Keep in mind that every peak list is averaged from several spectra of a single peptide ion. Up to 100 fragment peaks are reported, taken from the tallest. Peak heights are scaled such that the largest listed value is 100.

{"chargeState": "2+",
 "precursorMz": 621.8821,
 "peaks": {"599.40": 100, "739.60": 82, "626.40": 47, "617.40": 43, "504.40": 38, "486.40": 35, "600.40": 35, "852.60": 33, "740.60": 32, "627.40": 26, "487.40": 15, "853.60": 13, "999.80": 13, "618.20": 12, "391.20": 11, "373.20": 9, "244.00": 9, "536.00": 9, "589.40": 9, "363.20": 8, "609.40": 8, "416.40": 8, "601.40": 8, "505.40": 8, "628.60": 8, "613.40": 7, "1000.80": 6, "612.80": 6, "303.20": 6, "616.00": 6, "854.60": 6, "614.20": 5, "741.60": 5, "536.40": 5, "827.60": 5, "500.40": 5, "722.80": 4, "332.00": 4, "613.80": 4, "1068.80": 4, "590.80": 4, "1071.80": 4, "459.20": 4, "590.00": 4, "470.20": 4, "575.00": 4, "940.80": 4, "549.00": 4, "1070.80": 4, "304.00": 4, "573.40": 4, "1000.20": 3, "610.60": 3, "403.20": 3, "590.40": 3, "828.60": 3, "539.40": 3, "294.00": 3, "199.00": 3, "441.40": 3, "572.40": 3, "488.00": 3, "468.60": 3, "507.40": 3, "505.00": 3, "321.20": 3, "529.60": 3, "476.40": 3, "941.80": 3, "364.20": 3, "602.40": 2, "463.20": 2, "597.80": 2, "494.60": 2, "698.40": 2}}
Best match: TAAFLLPILQR, 0.99
Modified residues: none; Elemental formula: C59H99N15O14; Explained intensity: 76%; Cleavages seen: 8 of 10
Fragment assignments:
y2	303.20
y3	416.40
y5	626.40
y6	739.60
y7	852.60
y8	999.80
y9	1070.80
y9++	536.00
b3	244.00
b4	391.20
b5	504.40
b6	617.40
b8	827.60
b9	940.80
b10	1068.80
y5-NH3	609.40
b4-H2O	373.20
b5-H2O	486.40
b6-H2O	599.40
a4	363.20
a6	589.40
b5-H2O isotope	487.40
b6-H2O isotope	600.40
y5-NH3 isotope	610.60
y5 isotope	627.40
y6 isotope	740.60
y7 isotope	853.60
b9 isotope	941.80

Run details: Organism(s): Danio rerio. Fragmentation mode: CID. Expect fragment mass errors of up to 0.5 m/z.